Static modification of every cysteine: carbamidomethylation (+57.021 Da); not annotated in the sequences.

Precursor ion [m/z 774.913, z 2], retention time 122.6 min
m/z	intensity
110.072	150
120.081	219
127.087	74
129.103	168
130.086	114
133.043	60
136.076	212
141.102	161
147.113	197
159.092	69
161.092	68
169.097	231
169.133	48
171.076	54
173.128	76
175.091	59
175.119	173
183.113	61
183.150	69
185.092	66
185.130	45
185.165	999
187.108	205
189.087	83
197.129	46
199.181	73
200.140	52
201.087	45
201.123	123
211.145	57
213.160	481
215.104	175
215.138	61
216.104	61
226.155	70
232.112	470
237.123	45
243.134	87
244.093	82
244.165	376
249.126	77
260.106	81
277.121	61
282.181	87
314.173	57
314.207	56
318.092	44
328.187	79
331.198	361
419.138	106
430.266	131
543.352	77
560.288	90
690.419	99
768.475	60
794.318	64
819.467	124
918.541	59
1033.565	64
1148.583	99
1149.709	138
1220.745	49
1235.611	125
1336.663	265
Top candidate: IVTSDDVEFIVSPK - almost certain
Formula: C70H113N15O24 | Explained intensity: 65% | Cleavages seen: 11 of 13 | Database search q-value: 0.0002 | Organism: Caenorhabditis elegans | Observed mass: 1547.811 Da | Order taken from the database: I1-V2, D6-V7
Assignments: Imm-F at 120.081, y1-H2O at 129.103, y1-NH3 at 130.086, y1 at 147.113, TS-CO internal at 161.092, VS-H2O internal at 169.097, TS-H2O internal at 171.076, VT-CO internal at 173.128, VT-H2O internal at 183.113, SP internal at 185.092, a2 at 185.165, VS internal at 187.108, TS internal at 189.087, VT internal at 201.123, b2 at 213.160, DV internal at 215.104, y2-H2O at 226.155, y2 at 244.165, EF-CO internal at 249.126, EF internal at 277.121, y3-NH3 at 314.173, b3 at 314.207, SDD internal at 318.092, y3 at 331.198, TSDD internal at 419.138, y4 at 430.266, y5 at 543.352, y6 at 690.419, y7 at 819.467, y9 at 1033.565, y10 at 1148.583, y11 at 1235.611, y12 at 1336.663

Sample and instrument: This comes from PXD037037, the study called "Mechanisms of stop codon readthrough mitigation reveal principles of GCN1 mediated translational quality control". The study's record names Caenorhabditis elegans and Homo sapiens. Cleavage enzyme: trypsin. Instrument: Q Exactive HF, HCD.